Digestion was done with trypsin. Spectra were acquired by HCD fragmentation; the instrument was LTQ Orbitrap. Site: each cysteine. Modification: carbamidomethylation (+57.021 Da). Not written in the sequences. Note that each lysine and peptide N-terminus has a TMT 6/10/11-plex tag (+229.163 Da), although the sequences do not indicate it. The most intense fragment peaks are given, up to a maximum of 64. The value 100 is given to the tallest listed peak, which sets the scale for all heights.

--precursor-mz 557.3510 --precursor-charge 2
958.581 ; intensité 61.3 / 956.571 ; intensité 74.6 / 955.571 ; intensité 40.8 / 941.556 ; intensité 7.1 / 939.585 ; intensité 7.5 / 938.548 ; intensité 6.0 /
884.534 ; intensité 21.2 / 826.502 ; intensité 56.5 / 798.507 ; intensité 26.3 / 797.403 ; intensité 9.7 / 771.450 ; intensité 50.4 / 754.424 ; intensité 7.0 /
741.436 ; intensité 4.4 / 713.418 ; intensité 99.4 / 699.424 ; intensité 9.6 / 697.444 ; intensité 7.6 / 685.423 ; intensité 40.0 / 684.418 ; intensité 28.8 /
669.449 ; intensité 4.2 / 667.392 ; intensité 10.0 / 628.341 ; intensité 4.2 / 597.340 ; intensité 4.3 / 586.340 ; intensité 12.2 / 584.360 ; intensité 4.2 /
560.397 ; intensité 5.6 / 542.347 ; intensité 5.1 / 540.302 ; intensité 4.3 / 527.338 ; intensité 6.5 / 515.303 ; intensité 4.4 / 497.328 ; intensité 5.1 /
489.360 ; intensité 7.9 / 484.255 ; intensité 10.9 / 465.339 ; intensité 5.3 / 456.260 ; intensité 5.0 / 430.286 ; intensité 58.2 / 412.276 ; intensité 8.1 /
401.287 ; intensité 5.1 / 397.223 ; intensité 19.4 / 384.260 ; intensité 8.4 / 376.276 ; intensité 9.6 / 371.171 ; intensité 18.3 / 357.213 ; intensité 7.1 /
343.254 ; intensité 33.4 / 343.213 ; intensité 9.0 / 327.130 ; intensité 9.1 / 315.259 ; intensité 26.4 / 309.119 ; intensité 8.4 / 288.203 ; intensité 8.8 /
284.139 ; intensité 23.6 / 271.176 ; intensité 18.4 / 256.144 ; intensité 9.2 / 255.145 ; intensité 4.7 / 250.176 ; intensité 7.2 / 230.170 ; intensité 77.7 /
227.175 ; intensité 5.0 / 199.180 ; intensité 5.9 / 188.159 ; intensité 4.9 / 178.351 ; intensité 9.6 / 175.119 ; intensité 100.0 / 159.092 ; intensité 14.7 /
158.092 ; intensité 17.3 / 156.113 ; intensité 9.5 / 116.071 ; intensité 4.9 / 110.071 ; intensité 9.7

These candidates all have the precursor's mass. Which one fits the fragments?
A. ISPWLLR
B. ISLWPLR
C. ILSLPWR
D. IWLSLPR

Candidate A. The number of matched b and y ions is 11 for A, 8 for B, 4 for C and 4 for D.

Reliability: 0.99
Explained peaks: 175.119 y1; 288.203 y2; 401.287 y3; 684.418 y5; 771.450 y6; 343.254 b1; 430.286 b2; 527.338 b3; 713.418 b4; 826.502 b5; 939.585 b6; 158.092 y1-NH3; 271.176 y2-NH3; 384.260 y3-NH3; 667.392 y5-NH3; 754.424 y6-NH3; 412.276 b2-H2O; 315.259 a1; 685.423 a4; 798.507 a5; 199.180 int(LL-CO); 227.175 int(LL); 256.144 int(PW-CO); 284.139 int(PW); 371.171 int(SPW); 397.223 int(PWL); 484.255 int(SPWL); 159.092 W immonium; 230.170 whole tag